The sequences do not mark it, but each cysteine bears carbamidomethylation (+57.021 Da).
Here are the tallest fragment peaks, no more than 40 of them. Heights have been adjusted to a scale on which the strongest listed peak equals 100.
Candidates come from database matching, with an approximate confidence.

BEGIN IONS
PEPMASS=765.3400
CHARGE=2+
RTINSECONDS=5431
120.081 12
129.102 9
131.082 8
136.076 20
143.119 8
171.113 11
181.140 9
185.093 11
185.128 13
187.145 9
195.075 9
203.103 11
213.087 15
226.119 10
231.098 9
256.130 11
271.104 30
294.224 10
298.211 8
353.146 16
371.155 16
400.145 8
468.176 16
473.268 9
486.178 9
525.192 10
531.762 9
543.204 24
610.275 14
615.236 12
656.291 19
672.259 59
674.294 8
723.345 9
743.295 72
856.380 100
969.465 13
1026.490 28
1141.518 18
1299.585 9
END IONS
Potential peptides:
1) ETGTDGILAGSQEHD	0.99
Intensity explained: 72%; Cleavages seen: 10 of 14; Source protein: A-kinase anchor protein 12 (AKAP12, Q02952); Protein positions: 722-736
Peak identities:
143.119 internal GI-CO
171.113 internal GI
185.128 internal LA
203.103 a2
213.087 b2-H2O
231.098 b2
271.104 y2
298.211 internal ILA
371.155 b4-H2O
400.145 y3
486.178 b5-H2O
543.204 b6-H2O
615.236 y5
656.291 b7-H2O
672.259 y6
674.294 b7
743.295 y7
856.380 y8
969.465 y9
1026.490 y10
1141.518 y11
1299.585 y13

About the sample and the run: The sample derives from Homo sapiens. How were the ions fragmented? By HCD.